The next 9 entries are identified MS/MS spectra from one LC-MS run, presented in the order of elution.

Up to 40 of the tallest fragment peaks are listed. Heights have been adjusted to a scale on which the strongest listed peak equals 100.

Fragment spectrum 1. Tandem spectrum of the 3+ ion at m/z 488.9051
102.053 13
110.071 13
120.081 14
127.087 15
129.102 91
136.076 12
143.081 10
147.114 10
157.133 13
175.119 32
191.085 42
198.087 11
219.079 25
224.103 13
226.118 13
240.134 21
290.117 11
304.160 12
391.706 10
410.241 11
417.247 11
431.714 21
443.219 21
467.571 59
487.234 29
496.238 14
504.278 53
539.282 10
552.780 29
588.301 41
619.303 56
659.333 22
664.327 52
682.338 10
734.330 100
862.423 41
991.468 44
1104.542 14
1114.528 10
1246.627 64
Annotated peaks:
mz,ion
734.330,y(6)
1246.627,y(11)
467.571,parent-CH4SO^3
619.303,y(5)
504.278,y(4)
991.468,y(8)
191.085,a(2)
862.423,y(7)
588.301,y(10)^2
175.119,y(1)
552.780,y(9)^2
487.234,y(8)-H2O^2
219.079,b(2)
659.333,y(12)^2
431.714,y(7)^2
496.238,y(8)^2
1104.542,y(9)
226.118,b(3)-CH4SO
304.160,y(2)
410.241,b(5)-CH4SO
290.117,b(3)
417.247,y(3)
539.282,b(6)-CH4SO
143.081,int(AA)
Peptide: M(ox)AAALEKDDSIER
Reliability: firm
Intensity explained: 70%; Cleavages seen: 12 of 12; Species: Sordaria macrospora; Neutral mass: 1463.693 Da

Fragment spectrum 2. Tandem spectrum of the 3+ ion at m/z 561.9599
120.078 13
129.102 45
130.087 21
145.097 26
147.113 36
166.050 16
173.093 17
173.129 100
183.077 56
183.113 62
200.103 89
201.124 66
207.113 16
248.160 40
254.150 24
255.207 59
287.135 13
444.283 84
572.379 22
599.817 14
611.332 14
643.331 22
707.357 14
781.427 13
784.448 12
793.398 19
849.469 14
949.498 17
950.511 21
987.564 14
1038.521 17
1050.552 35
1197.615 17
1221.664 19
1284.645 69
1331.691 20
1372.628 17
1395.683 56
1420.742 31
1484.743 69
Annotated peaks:
mz,ion
173.129,a(2)
200.103,int(AQ)
444.283,y(4)
1284.645,y(11)
201.124,b(2)
183.113,b(2)-H2O
1395.683,y(12)-NH3
129.102,y(1)-H2O
248.160,y(2)
147.113,y(1)
1050.552,y(9)
145.097,int(TA-CO)
254.150,b(3)-H2O
572.379,y(5)
130.087,y(1)-NH3
173.093,int(TA)
949.498,y(8)
1197.615,y(10)
287.135,int(AQS)
Peptide: VTAQSFTTM(ox)EKPVTK
Reliability: firm
Intensity explained: 63%; Cleavages seen: 9 of 14; Species: Sordaria macrospora; Neutral mass: 1682.858 Da

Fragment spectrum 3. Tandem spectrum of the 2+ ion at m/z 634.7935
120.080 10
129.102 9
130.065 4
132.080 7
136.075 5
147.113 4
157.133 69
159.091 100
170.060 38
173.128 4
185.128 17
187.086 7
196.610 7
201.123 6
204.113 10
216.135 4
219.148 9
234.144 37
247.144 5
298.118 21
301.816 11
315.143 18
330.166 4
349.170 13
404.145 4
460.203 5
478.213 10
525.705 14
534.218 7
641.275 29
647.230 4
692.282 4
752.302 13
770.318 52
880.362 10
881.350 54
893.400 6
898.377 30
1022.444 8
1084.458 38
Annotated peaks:
mz,ion
159.091,imm. W
157.133,a(2)
881.350,y(7)-NH3
770.318,y(6)
1084.458,y(8)
234.144,y(2)
898.377,y(7)
641.275,y(5)
315.143,int(WQ)
185.128,b(2)
752.302,y(6)-H2O
349.170,y(3)
478.213,y(4)
880.362,y(7)-H2O
129.102,y(1)-H2O
534.218,y(8)-NH3^2
460.203,y(4)-H2O
136.075,imm. Y
216.135,y(2)-H2O
147.113,y(1)
Peptide: AIWQEYEDSK
Reliability: firm
Intensity explained: 74%; Cleavages seen: 8 of 9; Species: Sordaria macrospora; Neutral mass: 1267.572 Da

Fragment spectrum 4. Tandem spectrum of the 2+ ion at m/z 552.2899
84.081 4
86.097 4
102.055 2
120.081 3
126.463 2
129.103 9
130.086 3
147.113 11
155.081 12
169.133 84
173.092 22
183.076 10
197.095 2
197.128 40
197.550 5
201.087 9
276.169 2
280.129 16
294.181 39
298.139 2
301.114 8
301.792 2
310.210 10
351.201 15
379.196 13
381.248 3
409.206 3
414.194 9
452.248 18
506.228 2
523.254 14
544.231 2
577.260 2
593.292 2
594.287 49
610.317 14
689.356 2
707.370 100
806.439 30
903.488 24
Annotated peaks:
mz,ion
707.370,y(6)
169.133,int(PV-CO)
594.287,y(5)
197.128,int(PV)
294.181,y(2)
806.439,y(7)
903.488,y(8)
173.092,a(2)
452.248,y(8)^2
280.129,b(3)-H2O
523.254,y(4)
610.317,int(PVLAND)
379.196,b(4)-H2O
147.113,y(1)
310.210,int(PVL)
183.076,b(2)-H2O
201.087,b(2)
414.194,int(LAND)
129.103,y(1)-H2O
301.114,int(AND)
84.081,imm. K-NH3
86.097,imm. L/I
130.086,y(1)-NH3
409.206,y(3)
120.081,imm. F
381.248,int(APVL)
298.139,b(3)
102.055,a(1)
577.260,y(5)-NH3
689.356,y(6)-H2O
506.228,y(4)-NH3
276.169,y(2)-H2O
Peptide: EAPVLANDFK
Reliability: firm
Intensity explained: 93%; Cleavages seen: 8 of 9; Species: Sordaria macrospora; Neutral mass: 1102.565 Da

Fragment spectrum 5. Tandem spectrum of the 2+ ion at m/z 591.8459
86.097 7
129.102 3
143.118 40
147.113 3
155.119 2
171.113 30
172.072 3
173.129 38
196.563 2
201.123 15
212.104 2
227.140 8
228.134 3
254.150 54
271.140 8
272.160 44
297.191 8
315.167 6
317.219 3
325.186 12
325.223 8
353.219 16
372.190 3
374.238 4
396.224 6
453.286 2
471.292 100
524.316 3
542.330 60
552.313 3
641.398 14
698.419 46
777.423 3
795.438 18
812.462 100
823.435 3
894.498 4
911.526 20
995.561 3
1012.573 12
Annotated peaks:
mz,ion
812.462,y(9)
471.292,y(5)
542.330,y(6)
254.150,b(3)-H2O
698.419,y(8)
272.160,b(3)
143.118,a(2)
173.129,int(TV-CO)
171.113,b(2)
911.526,y(10)
795.438,y(9)-NH3
353.219,b(4)-H2O
201.123,int(TV)
641.398,y(7)
1012.573,y(11)
325.186,int(GVAP)
271.140,int(VNG)
86.097,imm. L/I
315.167,int(TVN)
374.238,y(4)
894.498,y(10)-NH3
147.113,y(1)
317.219,y(3)
228.134,int(GVA)
172.072,int(NG)
372.190,int(TVNG)
129.102,y(1)-H2O
212.104,int(PGG)
Peptide: GITVNGVAPGGIK
Reliability: firm
Intensity explained: 93%; Cleavages seen: 10 of 12; Neutral mass: 1181.677 Da

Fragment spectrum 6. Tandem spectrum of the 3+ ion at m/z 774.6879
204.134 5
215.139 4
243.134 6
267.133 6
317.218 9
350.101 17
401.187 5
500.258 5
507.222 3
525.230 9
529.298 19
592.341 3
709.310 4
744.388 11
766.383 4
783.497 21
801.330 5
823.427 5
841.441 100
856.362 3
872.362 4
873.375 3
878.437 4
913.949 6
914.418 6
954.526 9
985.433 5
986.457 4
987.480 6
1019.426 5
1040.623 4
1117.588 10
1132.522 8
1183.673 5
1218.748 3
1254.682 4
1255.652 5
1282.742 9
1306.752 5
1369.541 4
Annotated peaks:
mz,ion
841.441,y(9)
529.298,y(5)
350.101,b(3)
744.388,y(8)
1117.588,y(11)
954.526,y(10)
317.218,y(3)
525.230,int(PGGTPD)
204.134,y(2)
823.427,y(9)-H2O
Peptide: SDM(ox)FAENAWHYIPGGTPDLGK
Reliability: good
Intensity explained: 55%; Cleavages seen: 8 of 20; Neutral mass: 2321.042 Da

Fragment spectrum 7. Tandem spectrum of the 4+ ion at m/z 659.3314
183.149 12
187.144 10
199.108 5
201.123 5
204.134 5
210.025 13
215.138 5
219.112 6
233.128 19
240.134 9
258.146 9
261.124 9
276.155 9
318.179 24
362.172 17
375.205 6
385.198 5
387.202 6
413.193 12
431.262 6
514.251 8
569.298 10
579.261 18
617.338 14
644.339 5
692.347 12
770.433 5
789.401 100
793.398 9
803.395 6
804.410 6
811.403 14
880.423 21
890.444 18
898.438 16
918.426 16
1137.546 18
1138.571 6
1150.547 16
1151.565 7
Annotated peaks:
mz,ion
789.401,y(7)
318.179,int(AFV)
880.423,b(9)-H2O
233.128,int(PY-CO)
890.444,y(8)
579.261,y(5)
1137.546,b(12)
362.172,int(TPY)
898.438,b(9)
1150.547,y(10)
811.403,b(8)
413.193,b(4)
692.347,y(6)
569.298,b(12)^2
276.155,y(2)
240.134,int(PAA)
258.146,y(2)-H2O
261.124,int(PY)
793.398,b(8)-H2O
514.251,int(PLSTD)
387.202,int(PAAF)
219.112,int(FA)
199.108,int(PT)
385.198,a(4)
201.123,int(TV)
Peptide: GFAHPTTVSPAAFVTPYTPLSTDEK
Reliability: good
Intensity explained: 76%; Cleavages seen: 10 of 24; Species: Sordaria macrospora; Neutral mass: 2633.296 Da

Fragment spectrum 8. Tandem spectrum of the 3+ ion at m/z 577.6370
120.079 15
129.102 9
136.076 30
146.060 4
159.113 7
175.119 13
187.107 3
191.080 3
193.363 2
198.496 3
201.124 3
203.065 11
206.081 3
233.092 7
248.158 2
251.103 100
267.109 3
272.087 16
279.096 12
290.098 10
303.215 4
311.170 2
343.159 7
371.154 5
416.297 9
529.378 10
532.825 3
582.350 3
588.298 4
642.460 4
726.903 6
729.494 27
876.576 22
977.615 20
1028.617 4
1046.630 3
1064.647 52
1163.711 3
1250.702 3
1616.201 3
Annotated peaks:
mz,ion
251.103,a(2)
1064.647,y(9)
136.076,imm. Y
729.494,y(6)
876.576,y(7)
977.615,y(8)
272.087,int(SDS-H2O)
120.079,imm. F
175.119,y(1)
279.096,b(2)
203.065,int(SD)
290.098,int(SDS)
529.378,y(4)
416.297,y(3)
159.113,int(SV-CO)
726.903,y(13)^2
642.460,y(5)
303.215,y(2)
187.107,int(SV)
1163.711,y(10)
532.825,y(9)^2
201.124,int(SL)
1046.630,y(9)-H2O
582.350,y(10)^2
Peptide: DYSDSVSTFSLLLKR
Reliability: firm
Intensity explained: 85%; Cleavages seen: 11 of 14; Species: Sordaria macrospora; Neutral mass: 1729.889 Da

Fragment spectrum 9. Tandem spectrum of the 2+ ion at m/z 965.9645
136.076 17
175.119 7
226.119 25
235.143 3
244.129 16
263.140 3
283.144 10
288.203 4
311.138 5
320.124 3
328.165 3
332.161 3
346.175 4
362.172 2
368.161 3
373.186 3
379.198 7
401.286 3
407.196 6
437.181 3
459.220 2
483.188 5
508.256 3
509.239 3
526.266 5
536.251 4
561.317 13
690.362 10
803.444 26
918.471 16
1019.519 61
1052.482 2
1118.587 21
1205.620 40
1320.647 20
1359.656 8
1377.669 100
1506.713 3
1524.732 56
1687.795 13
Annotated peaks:
mz,ion
1377.669,y(12)
1019.519,y(8)
1524.732,y(13)
1205.620,y(10)
803.444,y(6)
226.119,b(3)-H2O
1118.587,y(9)
1320.647,y(11)
136.076,imm. Y
918.471,y(7)
244.129,b(3)
1687.795,y(14)
561.317,y(4)
690.362,y(5)
283.144,int(YF-CO)
1359.656,y(12)-H2O
379.198,a(4)
175.119,y(1)
407.196,b(4)
311.138,int(YF)
483.188,int(YFGD)
536.251,b(5)-H2O
288.203,y(2)
235.143,int(VY-CO)
320.124,int(FGD)
1506.713,y(13)-H2O
368.161,int(YFG)
401.286,y(3)
263.140,int(VY)
Peptide: GSVYFGDSVTDLEC(cam)LLR
Reliability: firm
Intensity explained: 94%; Cleavages seen: 14 of 16; Species: Sordaria macrospora; Neutral mass: 1929.914 Da

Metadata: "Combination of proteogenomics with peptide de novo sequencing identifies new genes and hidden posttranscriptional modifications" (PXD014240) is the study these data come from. Species: Sordaria macrospora. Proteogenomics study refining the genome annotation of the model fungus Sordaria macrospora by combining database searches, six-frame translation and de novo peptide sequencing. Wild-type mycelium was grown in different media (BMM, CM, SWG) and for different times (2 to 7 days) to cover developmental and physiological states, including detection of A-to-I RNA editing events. Sample conditions: strain: R19027 (wild type); genotype: wild type; genome: PRJNA391581; material: mycelium; time: 7 days; medium: BMM liquid medium; method: trypsin digestion, pH 8. Enzymatic digestion was performed using trypsin.